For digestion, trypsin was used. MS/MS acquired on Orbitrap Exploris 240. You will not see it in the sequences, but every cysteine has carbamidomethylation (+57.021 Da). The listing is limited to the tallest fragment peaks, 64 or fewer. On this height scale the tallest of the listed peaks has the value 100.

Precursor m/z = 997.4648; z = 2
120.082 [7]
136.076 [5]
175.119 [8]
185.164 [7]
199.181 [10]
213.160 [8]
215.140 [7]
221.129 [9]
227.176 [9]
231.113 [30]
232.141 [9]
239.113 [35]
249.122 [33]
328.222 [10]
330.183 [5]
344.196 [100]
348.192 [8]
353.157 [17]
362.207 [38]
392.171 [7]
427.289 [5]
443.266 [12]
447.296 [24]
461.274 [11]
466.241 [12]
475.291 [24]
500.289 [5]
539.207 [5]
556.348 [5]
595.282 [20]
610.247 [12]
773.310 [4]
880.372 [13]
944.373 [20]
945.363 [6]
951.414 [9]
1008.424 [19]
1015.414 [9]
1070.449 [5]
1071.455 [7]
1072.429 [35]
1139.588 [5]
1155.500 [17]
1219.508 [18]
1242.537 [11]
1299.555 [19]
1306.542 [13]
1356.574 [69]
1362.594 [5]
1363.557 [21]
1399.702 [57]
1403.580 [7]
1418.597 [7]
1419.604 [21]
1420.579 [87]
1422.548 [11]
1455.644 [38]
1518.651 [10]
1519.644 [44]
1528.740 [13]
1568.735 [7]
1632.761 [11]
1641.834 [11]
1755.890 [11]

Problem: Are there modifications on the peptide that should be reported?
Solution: Yes. To be listed: oxidation on M16.

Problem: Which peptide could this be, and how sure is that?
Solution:
* FTIIVGGSFGAGNYAM(ox)CGR (prob. 0.99)

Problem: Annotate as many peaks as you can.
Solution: 175.119: y1, 232.141: y2, 392.171: y3, 539.207: y4, 610.247: y5, 773.310: y6, 944.373: y8, 1015.414: y9, 1072.429: y10, 1219.508: y11, 1306.542: y12, 1363.557: y13, 1420.579: y14, 1519.644: y15, 249.122: b2, 362.207: b3, 475.291: b4, 880.372: y8-CH4SO, 951.414: y9-CH4SO, 1155.500: y11-CH4SO, 1242.537: y12-CH4SO, 1299.555: y13-CH4SO, 1356.574: y14-CH4SO, 1455.644: y15-CH4SO, 1568.735: y16-CH4SO, 231.113: b2-H2O, 344.196: b3-H2O, 556.348: b5-H2O, 221.129: a2, 447.296: a4, 185.164: int. IV-CO, 199.181: int. II-CO, 213.160: int. IV, 215.140: int. TI, 227.176: int. II, 328.222: int. TII, 427.289: int. TIIV, 120.082: imm F, 136.076: imm Y

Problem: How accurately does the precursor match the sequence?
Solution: The calculated m/z equals 997.4666; accordingly, the error equals -1.8 ppm.